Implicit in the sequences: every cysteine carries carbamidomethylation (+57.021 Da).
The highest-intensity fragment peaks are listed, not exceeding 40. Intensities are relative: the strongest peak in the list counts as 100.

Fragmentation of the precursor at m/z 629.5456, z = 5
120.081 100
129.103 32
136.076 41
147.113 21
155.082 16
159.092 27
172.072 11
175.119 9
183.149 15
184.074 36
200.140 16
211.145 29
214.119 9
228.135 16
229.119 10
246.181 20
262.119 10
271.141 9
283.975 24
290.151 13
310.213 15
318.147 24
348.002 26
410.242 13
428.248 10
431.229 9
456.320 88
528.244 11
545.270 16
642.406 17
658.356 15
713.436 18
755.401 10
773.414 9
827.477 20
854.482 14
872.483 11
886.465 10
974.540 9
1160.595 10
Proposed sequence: EGKLPFTVVNGAPGYINLLDAFNAWPLVK
Conf.: good
Modified residues: none
Matched intensity: 84%
Bond coverage: 11 of 28
Source protein: Bifunctional purine biosynthesis protein (ad-5, Q7SDI1)
Taxon: Neurospora crassa
Observed mass: 3142.692 Da
Fragment matches:
147.113 → y1
246.181 → y2
456.320 → y4
642.406 → y5
713.436 → y6
827.477 → y7
974.540 → y8
1160.595 → y10
428.248 → b4
773.414 → b7
872.483 → b8
129.103 → y1-H2O
410.242 → b4-H2O
755.401 → b7-H2O
854.482 → b8-H2O
155.082 → internal PG
172.072 → internal NG
183.149 → internal LP-CO
200.140 → internal IN-CO
211.145 → internal LP
214.119 → internal VN
228.135 → internal IN
229.119 → internal LD
262.119 → internal FN
271.141 → internal VNG
310.213 → internal PLV
318.147 → internal PGY
431.229 → internal PGYI
545.270 → internal PGYIN
658.356 → internal PFTVVN
120.081 → immonium F
136.076 → immonium Y
159.092 → immonium W

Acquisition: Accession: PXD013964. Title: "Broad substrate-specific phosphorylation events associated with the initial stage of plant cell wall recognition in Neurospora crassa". Material from Neurospora crassa was analysed. The sample: strain: FGSC 2489; genotype: wild type; medium: Vogel's salts, pre-grown on 2% sucrose; treatment: D-xylose; dose: 2 mM; time: 2 minute. Proteolytic enzyme: trypsin. Acquisition instrument: Q Exactive.